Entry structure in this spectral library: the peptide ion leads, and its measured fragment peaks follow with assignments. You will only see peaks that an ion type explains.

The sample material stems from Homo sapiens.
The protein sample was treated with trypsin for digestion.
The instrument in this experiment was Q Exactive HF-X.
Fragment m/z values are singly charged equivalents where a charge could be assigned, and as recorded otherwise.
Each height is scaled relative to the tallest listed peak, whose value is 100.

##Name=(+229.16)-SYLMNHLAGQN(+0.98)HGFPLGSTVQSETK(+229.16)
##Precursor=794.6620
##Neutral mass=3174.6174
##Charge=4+
mass/charge	abundance	annotation
101.0709	10	immonium Q
110.0713	83	immonium H
120.0807	7	immonium F
183.1493	22	internal PL-CO
211.1441	13	internal PL
230.1700	47	tag ion
268.1657	16	internal PLG
376.2757	50	y1+
477.3239	67	y2+
480.2661	10	b2+
588.3566	8	y3-H2O+
593.3508	21	b3+
606.3669	34	y3+
675.3885	6	y4-H2O+
693.3990	87	y4+
724.3913	24	b4+
803.4473	26	y5-H2O+
804.4332	24	y5-NH3+
821.4578	47	y5+
838.4340	70	b5+
920.5254	12	y6+
947.4983	32	a6+
958.4664	8	b6-NH3+
975.4926	87	b6+
1060.5804	9	a7+
1088.5771	39	b7+
1159.6144	28	b8+
1165.6270	7	y9+
1216.6340	10	b9+
1344.6929	17	b10+
1375.7635	8	y11+
1459.7209	30	b11+
1568.7837	23	a12+
1578.7625	14	b12-H2O+
1596.7805	55	b12+
1625.8079	7	a13+
1635.7844	33	b13-H2O+
1653.8010	100	b13+
1772.8750	68	a14+
1782.8536	21	b14-H2O+
1800.8704	83	b14+
1897.9225	9	b15+
1983.0118	7	a16+
2011.0059	12	b16+
2068.0293	7	b17+
2137.0481	14	b18-H2O+
2238.0962	9	b19-H2O+
Confidence: very likely

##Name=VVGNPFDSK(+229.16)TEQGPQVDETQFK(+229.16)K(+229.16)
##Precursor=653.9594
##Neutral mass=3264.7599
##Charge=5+
mass/charge	abundance	annotation
101.0709	10	immonium Q
102.0549	12	immonium E
120.0808	17	immonium F
171.1492	52	a2+
199.1441	24	b2+
230.1702	68	tag ion
256.1659	9	b3+
283.1401	11	internal QGP
360.1545	13	internal PFD
370.2085	8	b4+
376.2757	47	y1+
733.5340	11	y2+
804.4473	8	internal PFDSK(+229.16)
880.6016	23	y3+
1008.6627	22	y4+
1109.7106	39	y5+
1220.7390	14	y6-H2O+
1238.7510	44	y6+
1353.7792	100	y7+
1452.8473	53	y8+
1563.8796	26	y9-NH3+
1580.9048	11	y9+
1677.9607	14	y10+
Confidence: near certain

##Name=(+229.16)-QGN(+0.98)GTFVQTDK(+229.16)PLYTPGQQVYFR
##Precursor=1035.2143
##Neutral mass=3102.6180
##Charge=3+
mass/charge	abundance	annotation
120.0807	3	immonium F
136.0757	1	immonium Y
175.1187	6	y1+
230.1698	28	tag ion
283.1395	3	internal PGQ
305.1605	2	y2-NH3+
322.1869	2	y2+
330.2325	4	a1+
358.2281	11	b1+
411.1985	2	internal PGQQ
415.2508	5	b2+
468.2249	1	y3-NH3+
485.2502	3	y3+
510.2658	1	internal PGQQV
530.2776	56	b3+
587.2991	2	b4+
688.3477	3	b5+
712.3793	1	y5+
835.4161	6	b6+
905.0027	2	y13-NH3++
934.4847	5	b7+
977.4828	2	y8-NH3+
994.5104	23	y8+
1062.5415	2	b8+
1095.5576	10	y9+
1258.6180	8	y10+
1278.6107	18	b10+
1371.7054	2	y11+
1468.7559	27	y12+
1607.8853	6	a11+
1635.8755	18	b11+
1826.0153	54	y13+
1846.0121	5	b13+
1941.0406	2	y14+
1981.0811	3	a14+
2009.0718	8	b14+
2042.0840	3	y15+
2092.1067	3	b15-H2O+
2110.1172	9	b15+
2170.1514	2	y16+
2574.3538	28	y20+
2746.4016	4	y22+
3103.6230	100	parent+
Confidence: near certain